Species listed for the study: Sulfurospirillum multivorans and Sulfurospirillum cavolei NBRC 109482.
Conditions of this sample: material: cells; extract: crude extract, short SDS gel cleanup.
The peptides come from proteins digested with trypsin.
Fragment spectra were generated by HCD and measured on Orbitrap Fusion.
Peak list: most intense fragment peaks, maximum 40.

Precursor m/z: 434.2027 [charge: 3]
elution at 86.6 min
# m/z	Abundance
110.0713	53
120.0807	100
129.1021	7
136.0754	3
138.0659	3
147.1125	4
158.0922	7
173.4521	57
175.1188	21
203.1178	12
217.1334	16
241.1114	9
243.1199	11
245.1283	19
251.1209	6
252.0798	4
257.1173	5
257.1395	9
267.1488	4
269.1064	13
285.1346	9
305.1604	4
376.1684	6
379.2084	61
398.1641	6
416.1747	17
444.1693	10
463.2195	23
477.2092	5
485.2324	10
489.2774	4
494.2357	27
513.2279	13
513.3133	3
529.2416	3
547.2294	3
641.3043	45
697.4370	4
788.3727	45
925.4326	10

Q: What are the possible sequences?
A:
- PFMHFFDGFR (firm)

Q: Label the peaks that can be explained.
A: {"immonium H": 110.0713, "immonium F": 120.0807, "y1-NH3": 158.0922, "y1": 175.1188, "a2": 217.1334, "int(MH-CO)": 241.1114, "b2": 245.1283, "b4++": 257.1173, "int(HF-CO)": 257.1395, "int(MH)": 269.1064, "int(HF)": 285.1346, "y2-NH3": 305.1604, "b3": 376.1684, "y3": 379.2084, "int(FMH)": 416.1747, "y7++": 463.2195, "y4-NH3": 477.2092, "a4": 485.2324, "y4": 494.2357, "b4": 513.2279, "int(HFFD)": 547.2294, "y5": 641.3043, "y6": 788.3727, "y7": 925.4326}

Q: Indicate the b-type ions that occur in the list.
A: b2, b3 and b4.

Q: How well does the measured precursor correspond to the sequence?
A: Expected m/z 434.2026; deviation +0.3 ppm.